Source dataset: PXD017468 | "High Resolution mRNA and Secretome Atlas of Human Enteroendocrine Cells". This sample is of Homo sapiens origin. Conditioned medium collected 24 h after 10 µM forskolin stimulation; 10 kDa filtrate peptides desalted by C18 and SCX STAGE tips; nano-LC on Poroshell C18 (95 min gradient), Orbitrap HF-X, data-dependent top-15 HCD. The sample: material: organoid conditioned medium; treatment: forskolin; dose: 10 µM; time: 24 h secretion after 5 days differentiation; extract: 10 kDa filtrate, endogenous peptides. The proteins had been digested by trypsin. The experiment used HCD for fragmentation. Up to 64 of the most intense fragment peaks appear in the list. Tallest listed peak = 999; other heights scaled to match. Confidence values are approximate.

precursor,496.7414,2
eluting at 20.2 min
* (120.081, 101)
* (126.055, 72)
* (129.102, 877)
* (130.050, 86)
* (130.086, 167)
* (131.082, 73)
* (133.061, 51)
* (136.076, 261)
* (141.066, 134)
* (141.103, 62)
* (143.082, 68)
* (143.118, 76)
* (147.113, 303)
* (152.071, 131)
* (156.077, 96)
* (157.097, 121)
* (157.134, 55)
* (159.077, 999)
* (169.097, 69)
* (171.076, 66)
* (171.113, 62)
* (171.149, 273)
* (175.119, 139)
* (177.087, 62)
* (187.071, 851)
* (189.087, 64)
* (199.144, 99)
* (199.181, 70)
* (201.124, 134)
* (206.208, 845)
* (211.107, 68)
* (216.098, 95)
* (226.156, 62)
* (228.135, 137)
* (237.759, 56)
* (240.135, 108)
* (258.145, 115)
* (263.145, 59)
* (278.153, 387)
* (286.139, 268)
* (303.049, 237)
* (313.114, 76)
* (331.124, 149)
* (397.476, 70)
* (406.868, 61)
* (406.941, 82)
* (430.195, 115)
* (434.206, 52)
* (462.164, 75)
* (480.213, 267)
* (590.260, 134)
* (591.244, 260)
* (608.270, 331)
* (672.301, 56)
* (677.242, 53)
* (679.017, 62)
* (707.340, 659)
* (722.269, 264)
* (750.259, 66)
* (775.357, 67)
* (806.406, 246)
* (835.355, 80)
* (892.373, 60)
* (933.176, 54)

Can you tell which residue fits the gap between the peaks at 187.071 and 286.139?
Measured gap 99.068 versus residue mass 99.068: a match to valine (V).

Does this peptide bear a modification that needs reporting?
The answer is no.

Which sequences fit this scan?
DAVVQSDMK (99%)

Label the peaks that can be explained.
129.102 → y1-H2O
130.086 → y1-NH3
143.118 → int AV-CO
147.113 → y1
159.077 → a2
171.113 → int AV
171.149 → int VV-CO
187.071 → b2
199.144 → int VV
216.098 → int QS
228.135 → int VQ
258.145 → a3
278.153 → y2
286.139 → b3
313.114 → int QSD-H2O
331.124 → int QSD
430.195 → int VQSD
462.164 → int QSDM
480.213 → y4
590.260 → y5-H2O
591.244 → y5-NH3
608.270 → y5
707.340 → y6
806.406 → y7